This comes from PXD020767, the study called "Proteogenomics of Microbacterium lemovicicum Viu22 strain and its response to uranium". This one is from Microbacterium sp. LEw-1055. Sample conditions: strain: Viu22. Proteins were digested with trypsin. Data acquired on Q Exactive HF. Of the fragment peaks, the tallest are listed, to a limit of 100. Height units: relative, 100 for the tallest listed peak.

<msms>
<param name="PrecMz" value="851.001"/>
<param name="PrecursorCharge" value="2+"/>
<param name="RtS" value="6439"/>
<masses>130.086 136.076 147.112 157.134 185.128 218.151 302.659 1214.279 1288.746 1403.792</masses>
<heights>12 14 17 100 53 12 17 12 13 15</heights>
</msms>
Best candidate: AIIDSLDLLRPIYAK [0.90]
Mods: none | Calculated mass: 1699.9873 Da | Bonds covered: 5 of 14 | Measured neutral mass: 1699.987 Da | Order not fixed by the main ion series: A1-I2, S5-Y13
Fragment assignments:
mz,ion
130.09,y1-NH3+
136.08,Y immonium
147.11,y1+
157.13,a2+
185.13,b2+
218.15,y2+
1288.75,y11+
1403.79,y12+